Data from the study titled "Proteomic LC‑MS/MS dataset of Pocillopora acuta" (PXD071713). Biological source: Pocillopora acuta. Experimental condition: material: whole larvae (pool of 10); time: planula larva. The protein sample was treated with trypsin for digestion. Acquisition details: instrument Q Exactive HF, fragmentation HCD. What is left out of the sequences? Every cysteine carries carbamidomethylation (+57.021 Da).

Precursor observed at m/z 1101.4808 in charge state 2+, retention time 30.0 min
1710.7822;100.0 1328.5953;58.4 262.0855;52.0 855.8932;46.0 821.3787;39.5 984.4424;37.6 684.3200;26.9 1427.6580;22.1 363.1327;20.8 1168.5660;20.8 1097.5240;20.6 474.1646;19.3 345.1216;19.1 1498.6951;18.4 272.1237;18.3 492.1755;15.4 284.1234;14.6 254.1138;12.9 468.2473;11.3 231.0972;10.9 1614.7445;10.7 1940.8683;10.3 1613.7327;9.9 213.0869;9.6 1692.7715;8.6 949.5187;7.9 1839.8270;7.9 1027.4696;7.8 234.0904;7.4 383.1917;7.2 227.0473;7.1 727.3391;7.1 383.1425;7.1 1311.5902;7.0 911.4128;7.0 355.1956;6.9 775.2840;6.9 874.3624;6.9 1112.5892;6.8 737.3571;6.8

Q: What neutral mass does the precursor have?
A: A neutral mass of 2200.947 Da follows from (m/z − 1.00728) × 2.

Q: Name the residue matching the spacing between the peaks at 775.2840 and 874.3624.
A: Taking the difference yields 99.0784, in agreement with valine (V), residue mass 99.0684.

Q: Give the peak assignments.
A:
468.2473: y4
684.3200: y6 +SE
821.3787: y7 +H
984.4424: y8 +Y
1097.5240: y9 +L
1168.5660: y10 +A
1328.5953: y11 +C
1427.6580: y12 +V
1498.6951: y13 +A
1613.7327: y14 +D
1710.7822: y15 +P
855.8932: y15^2+
1839.8270: y16 +E
1940.8683: y17 +T
262.0855: b2 +TC
363.1327: b3 +T
492.1755: b4 +E
775.2840: b7 +PDA
874.3624: b8 +V
1692.7715: y15-H2O
911.4128: y16-H2O^2+
345.1216: b3-H2O
474.1646: b4-H2O
234.0904: a2
213.0869: internal-PD
231.0972: internal-TE
284.1234: internal-PDA
383.1917: internal-PDAV
1614.7445: y14 M+1

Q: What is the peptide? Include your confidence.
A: TCTEPDAVCALYHSESSFK
Confidence in the match: 0.99